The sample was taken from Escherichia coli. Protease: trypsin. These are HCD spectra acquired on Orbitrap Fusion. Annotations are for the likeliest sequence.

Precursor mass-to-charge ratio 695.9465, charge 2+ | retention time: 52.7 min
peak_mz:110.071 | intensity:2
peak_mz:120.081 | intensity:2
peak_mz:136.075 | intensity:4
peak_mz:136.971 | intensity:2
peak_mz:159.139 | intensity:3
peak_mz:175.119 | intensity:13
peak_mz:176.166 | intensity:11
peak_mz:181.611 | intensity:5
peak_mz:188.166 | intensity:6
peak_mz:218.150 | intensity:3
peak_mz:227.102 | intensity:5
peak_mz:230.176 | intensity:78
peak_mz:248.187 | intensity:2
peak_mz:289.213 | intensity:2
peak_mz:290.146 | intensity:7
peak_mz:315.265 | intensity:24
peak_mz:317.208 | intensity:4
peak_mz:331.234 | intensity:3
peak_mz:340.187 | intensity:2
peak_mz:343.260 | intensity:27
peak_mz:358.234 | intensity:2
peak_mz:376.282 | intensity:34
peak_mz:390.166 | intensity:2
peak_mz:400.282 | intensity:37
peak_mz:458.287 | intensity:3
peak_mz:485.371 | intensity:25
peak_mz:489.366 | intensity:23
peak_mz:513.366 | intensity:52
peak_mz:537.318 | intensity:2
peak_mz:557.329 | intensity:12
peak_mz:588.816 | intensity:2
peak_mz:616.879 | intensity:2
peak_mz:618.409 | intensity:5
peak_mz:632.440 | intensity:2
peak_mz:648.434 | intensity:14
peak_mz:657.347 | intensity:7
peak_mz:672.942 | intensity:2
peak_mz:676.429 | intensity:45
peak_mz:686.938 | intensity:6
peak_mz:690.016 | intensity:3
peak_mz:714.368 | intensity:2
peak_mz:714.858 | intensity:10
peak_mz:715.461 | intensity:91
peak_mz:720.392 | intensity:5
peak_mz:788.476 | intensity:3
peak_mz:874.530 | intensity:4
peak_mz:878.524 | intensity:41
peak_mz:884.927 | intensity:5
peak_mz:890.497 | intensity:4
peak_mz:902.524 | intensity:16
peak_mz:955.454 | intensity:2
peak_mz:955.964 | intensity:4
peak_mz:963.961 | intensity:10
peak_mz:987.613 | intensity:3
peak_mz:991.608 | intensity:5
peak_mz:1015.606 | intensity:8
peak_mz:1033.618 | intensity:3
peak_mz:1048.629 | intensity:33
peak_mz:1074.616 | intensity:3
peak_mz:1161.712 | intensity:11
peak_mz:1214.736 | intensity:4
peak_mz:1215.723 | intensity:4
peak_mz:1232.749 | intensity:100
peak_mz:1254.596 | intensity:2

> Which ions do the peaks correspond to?
376.28 y1 +K(tmt); 489.37 y2 +I; 618.41 y3 +E; 715.46 y4 +P; 358.23 y4++; 878.52 y5 +Y; 991.61 y6 +I; 1048.63 y7 +G; 343.26 b1 +(tmt)-I; 400.28 b2 +G; 513.37 b3 +I; 676.43 b4 +Y; 902.52 b6 +PE; 1015.61 b7 +I; 315.27 a1; 485.37 a3; 648.43 a4; 874.53 a6; 987.61 a7; 686.94 precursor-H2O++; 227.10 PE internal; 340.19 PEI internal; 136.08 Imm-Y

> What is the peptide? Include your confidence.
  (tmt)-IGIYPEIK(tmt): near certain